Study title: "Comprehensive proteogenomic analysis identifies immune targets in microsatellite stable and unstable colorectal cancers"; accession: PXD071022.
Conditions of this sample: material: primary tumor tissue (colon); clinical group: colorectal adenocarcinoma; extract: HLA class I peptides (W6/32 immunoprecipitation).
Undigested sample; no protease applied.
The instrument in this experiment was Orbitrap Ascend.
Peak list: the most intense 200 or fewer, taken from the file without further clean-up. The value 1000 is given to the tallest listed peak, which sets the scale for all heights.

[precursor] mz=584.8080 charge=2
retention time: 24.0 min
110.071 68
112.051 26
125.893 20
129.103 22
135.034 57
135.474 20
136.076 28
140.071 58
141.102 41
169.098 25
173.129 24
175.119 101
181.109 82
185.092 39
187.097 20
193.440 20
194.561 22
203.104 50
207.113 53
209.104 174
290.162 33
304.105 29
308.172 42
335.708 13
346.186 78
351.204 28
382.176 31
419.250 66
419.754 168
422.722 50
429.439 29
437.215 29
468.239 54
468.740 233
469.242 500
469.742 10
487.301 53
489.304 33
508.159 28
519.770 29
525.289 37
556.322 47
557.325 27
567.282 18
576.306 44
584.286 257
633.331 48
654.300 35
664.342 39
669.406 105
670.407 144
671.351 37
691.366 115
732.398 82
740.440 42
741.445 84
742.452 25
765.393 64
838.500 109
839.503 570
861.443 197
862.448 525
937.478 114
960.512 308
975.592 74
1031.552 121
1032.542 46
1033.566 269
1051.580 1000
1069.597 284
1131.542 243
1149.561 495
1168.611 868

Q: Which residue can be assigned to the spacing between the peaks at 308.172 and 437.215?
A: The gap equals 129.043 and corresponds to glutamate (E), which has a residue mass of 129.043.

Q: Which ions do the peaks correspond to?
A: 175.119 y1; 576.306 y5; 633.331 y6; 732.398 y7; 861.443 y8; 960.512 y9; 1031.552 y10; 209.104 b2; 308.172 b3; 437.215 b4; 290.162 b3-H2O; 181.109 a2; 1168.611 precursor; 110.071 imm(H)

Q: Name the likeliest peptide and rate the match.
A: HAVEVGSTNVR
Probability correct: 99%

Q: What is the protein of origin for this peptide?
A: Pyridoxal phosphate homeostasis protein (PLPBP, O94903), residues 231 to 241.